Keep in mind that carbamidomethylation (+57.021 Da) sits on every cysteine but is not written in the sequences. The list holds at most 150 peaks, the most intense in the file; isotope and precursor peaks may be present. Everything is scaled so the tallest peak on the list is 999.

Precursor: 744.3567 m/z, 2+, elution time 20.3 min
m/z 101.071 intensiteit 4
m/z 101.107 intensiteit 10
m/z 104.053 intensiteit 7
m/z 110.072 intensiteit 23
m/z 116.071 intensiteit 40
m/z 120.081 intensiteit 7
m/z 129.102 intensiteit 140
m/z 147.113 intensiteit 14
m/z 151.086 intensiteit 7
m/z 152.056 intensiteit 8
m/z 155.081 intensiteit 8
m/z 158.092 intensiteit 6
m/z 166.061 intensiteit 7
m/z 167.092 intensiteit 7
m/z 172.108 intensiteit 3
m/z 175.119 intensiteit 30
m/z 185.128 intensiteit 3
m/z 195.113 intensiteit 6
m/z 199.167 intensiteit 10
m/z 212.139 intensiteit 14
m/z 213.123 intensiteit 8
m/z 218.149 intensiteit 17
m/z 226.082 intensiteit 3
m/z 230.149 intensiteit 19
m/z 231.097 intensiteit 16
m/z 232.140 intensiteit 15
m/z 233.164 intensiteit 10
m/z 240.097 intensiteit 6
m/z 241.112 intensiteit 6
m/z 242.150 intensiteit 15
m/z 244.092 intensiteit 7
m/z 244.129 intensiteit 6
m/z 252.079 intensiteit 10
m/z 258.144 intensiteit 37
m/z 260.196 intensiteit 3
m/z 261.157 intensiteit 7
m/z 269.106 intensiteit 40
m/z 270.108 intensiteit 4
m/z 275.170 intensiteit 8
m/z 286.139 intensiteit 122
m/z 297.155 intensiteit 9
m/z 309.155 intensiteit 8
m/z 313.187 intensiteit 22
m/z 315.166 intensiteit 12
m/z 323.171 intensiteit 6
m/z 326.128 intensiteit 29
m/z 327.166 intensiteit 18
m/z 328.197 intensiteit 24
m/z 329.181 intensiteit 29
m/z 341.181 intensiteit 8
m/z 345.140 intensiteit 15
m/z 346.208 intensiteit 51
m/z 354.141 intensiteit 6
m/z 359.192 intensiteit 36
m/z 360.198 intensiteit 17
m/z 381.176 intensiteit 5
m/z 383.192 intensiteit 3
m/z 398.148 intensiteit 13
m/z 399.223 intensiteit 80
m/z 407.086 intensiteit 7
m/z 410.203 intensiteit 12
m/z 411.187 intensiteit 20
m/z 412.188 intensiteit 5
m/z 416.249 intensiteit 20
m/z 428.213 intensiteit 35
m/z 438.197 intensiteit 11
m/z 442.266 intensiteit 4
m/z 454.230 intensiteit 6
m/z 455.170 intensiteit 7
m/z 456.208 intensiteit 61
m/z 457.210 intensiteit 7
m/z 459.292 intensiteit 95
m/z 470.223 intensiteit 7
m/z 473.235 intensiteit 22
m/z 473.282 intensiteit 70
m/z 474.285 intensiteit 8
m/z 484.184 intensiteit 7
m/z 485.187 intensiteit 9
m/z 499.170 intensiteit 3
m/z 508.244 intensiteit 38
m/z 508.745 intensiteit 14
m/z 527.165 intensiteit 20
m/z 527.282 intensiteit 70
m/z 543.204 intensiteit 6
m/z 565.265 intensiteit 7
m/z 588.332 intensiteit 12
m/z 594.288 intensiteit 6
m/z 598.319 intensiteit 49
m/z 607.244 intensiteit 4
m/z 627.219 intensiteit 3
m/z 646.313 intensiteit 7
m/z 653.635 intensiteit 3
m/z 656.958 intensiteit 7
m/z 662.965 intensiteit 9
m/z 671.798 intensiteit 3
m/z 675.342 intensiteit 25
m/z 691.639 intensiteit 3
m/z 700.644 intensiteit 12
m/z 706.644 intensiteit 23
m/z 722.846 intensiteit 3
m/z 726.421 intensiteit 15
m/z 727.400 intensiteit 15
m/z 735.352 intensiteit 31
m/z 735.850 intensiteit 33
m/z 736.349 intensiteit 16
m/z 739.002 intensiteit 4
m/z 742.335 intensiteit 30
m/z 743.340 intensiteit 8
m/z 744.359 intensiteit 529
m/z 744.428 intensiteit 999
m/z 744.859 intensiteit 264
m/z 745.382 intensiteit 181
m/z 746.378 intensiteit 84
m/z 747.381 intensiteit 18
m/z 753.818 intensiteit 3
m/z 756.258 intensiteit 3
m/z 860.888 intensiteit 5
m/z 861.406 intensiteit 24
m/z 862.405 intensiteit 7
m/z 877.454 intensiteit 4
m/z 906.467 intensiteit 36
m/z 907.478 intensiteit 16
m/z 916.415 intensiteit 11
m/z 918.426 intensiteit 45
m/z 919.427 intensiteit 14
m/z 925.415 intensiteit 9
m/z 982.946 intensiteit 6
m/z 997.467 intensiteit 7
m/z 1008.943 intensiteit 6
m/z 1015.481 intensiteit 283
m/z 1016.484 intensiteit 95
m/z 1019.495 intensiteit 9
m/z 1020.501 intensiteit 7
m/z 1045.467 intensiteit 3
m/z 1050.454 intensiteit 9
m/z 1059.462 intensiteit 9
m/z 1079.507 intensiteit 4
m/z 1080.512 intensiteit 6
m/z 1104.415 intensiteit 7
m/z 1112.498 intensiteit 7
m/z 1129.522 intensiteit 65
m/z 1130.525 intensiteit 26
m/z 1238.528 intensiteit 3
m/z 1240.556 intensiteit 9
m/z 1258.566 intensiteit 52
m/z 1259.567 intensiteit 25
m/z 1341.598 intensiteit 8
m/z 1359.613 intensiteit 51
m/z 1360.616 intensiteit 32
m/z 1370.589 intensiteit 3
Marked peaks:
ion	m/z
Imm-Q	101.071
a1	101.107
int PG	155.081
y1-NH3	158.092
y1	175.119
b2-H2O	212.139
b2-NH3	213.123
int EN-H2O	226.082
b2	230.149
int TE	231.097
y2	232.140
int LQ	242.150
int EN	244.092
int PGD	270.108
b3-H2O	341.181
int TEN	345.140
b3	359.192
b3 isotope	360.198
b4-NH3	456.208
b4-NH3 isotope	457.210
b4	473.235
y4	473.282
y4 isotope	474.285
y10++	508.244
y10++ isotope	508.745
int PGDASD	543.204
y11++	565.265
y13-NH3++	671.798
y6	675.342
precursor-H2O++	735.352
precursor-NH3++	735.850
precursor-NH3++ isotope	736.349
b7	742.335
b7 isotope	743.340
precursor++	744.359
precursor++ isotope	744.859
y8	861.406
y8 isotope	862.405
y9	918.426
y9 isotope	919.427
y10-H2O	997.467
y10	1015.481
y10 isotope	1016.484
y11-NH3	1112.498
y11	1129.522
y11 isotope	1130.525
y12-H2O	1240.556
y12	1258.566
y12 isotope	1259.567
y13-H2O	1341.598
y13	1359.613
y13 isotope	1360.616
Leading candidate: KTENPGDASDLQGR
Conf.: 99%
Modified residues: none | Calculated monoisotopic mass: 1486.7012 Da | Precursor error: -1.6 ppm | Bonds covered: 11 of 13 | Taxon: Homo sapiens | Observed mass: 1486.699 Da | Stretches of unproven order: S9-D10, L11-Q12

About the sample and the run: Taxon: Homo sapiens. Acquired with HCD fragmentation.